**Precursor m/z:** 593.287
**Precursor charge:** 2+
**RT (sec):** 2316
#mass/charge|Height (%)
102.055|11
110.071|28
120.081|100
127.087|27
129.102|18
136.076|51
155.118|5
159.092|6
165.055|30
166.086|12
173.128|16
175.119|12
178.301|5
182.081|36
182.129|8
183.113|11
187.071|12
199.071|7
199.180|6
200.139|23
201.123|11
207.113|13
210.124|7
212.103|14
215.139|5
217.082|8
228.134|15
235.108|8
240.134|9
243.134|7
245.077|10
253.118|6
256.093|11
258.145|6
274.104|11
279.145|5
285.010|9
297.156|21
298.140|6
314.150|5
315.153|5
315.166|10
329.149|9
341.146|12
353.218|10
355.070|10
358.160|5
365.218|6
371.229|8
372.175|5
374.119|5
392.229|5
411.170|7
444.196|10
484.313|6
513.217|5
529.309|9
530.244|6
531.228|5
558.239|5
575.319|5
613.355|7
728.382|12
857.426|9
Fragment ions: immonium E at 102.06, immonium F at 120.08, immonium Y at 136.08, y1 at 182.08, b2-H2O at 240.13, b2 at 258.15, y2 at 329.15, b3-H2O at 353.22, internal-LED at 358.16, b3 at 371.23, internal-EDE at 374.12, b4 at 484.31, b5 at 613.36, b6 at 728.38, b7 at 857.43
Best candidate: KELLEDEFY 99%
Mods: none
Theoretical neutral mass: 1184.5601 Da
Matched intensity: 36%
Cleavages seen: 7 of 8
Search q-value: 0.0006
Protein: Malic enzyme (O3P69_009374, A0AAW0SV84)
Taxon: Scylla paramamosain
Termini: one end was not made by the enzyme
Residues the ladder does not order: K1-E2

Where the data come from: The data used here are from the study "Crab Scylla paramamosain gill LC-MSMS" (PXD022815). Sample source (organism): Scylla paramamosain. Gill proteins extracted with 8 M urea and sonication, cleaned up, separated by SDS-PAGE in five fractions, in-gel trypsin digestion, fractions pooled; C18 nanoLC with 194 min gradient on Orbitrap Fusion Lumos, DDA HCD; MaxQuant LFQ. Proteins were proteolysed with trypsin. Mass spectrometer Orbitrap Fusion Lumos, fragmentation HCD.